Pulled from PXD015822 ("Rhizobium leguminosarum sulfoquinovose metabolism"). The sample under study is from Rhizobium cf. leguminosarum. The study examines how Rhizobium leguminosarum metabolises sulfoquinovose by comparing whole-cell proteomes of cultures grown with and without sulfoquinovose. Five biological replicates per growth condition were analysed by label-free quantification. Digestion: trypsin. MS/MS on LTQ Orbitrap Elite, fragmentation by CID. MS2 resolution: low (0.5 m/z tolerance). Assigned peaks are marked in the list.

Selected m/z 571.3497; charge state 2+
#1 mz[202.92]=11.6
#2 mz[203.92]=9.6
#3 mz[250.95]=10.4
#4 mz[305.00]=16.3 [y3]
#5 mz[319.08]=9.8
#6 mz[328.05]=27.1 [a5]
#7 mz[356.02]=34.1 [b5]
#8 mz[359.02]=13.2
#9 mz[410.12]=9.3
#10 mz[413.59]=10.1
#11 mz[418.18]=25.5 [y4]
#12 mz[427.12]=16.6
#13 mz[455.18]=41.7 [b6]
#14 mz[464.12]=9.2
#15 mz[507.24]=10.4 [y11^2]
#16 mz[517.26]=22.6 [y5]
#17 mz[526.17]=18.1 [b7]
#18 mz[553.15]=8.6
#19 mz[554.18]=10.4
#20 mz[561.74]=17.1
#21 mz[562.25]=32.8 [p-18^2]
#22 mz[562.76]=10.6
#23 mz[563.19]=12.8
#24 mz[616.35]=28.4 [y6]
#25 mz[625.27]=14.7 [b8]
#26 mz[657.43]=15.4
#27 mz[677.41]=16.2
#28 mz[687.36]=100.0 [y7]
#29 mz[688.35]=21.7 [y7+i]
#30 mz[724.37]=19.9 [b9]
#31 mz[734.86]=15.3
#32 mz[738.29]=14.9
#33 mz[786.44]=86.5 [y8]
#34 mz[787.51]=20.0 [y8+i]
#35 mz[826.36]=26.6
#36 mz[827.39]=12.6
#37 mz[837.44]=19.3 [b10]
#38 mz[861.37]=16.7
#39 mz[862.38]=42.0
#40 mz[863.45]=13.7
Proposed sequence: AGGGLVAVVITGK
Certainty: confident, 99%
Chemical formula: C51H92N14O15
Calculated monoisotopic mass: 1140.6867 Da
Precursor mass error: -1.6 ppm
Backbone bonds with an ion: 7 of 12
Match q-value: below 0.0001
Observed mass: 1140.685 Da
Stretches of unproven order: A1-G2, G3-L5, T11-K13